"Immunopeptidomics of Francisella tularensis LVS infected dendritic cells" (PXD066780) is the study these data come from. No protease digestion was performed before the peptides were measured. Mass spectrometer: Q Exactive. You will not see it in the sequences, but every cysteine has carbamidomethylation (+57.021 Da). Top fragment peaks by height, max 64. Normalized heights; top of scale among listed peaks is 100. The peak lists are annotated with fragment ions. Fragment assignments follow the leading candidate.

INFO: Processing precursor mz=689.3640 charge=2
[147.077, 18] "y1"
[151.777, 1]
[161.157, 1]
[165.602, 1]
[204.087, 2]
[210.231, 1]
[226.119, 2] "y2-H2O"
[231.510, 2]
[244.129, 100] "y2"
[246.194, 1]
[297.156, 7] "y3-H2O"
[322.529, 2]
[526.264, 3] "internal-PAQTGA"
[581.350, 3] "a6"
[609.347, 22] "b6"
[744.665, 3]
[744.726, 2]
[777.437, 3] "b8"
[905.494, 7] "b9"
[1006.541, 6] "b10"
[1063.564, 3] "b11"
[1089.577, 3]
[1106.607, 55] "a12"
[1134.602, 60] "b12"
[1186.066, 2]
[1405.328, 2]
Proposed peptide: RVAGPQPAQTGAPQ
Est. probability: 99%
Next best: none found
PTMs: none; Chemical formula: C58H96N20O19; Intensity explained: 92%; Cleavages seen: 7 of 13; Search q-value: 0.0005; Neutral mass: 1376.713 Da